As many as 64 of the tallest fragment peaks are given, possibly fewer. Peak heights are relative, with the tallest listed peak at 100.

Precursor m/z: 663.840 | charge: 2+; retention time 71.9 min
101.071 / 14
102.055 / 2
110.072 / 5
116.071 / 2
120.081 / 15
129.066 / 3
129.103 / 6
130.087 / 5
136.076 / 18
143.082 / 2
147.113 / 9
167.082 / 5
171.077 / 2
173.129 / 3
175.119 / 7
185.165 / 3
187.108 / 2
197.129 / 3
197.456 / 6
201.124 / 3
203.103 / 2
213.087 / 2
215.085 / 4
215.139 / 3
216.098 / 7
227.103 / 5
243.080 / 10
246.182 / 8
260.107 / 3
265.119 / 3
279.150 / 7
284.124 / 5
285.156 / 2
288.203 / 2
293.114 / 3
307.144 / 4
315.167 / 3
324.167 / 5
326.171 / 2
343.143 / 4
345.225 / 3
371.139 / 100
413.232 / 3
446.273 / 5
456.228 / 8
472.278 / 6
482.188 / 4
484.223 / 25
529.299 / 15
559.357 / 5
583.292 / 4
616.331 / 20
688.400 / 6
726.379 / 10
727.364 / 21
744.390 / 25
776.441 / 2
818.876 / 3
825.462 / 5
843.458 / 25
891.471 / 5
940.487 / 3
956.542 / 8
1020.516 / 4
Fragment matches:
mz,ion
101.071,imm(Q)
102.055,imm(E)
129.103,y1-H2O
130.087,y1-NH3
147.113,y1
215.085,a2
216.098,internal-QS
227.103,internal-PE
243.080,b2
246.182,y2
260.107,internal-MQ
284.124,internal-GPE
315.167,internal-VQS
326.171,internal-PEV
343.143,a3
371.139,b3
413.232,y8-H2O^2+
456.228,a4
472.278,y4
484.223,b4
529.299,y5
583.292,b5
616.331,y6
726.379,y7-H2O
727.364,y7-NH3
744.390,y7
843.458,y8
956.542,y9
Interpretation: (pyro)-QMQLVQSGPEVK
Confidence: 99%
Modified residues: cyclisation to pyroglutamate on the N-terminus
Formula: C57H95N15O19S
Monoisotopic mass: 1325.6649 Da
Cleavages seen: 9 of 11
Protein match: Immunoglobulin heavy variable 1-58 (IGHV1-58, A0A0C4DH39)
Protein positions: 20-31
Species: Homo sapiens
Stretches of unproven order: Q1-M2, P9-E10

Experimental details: The material is from Homo sapiens. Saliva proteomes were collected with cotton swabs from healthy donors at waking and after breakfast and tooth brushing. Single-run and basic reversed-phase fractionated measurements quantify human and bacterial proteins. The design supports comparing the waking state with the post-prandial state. The sample: material: saliva; clinical group: healthy; fraction: 2. Fragment ions were generated by HCD.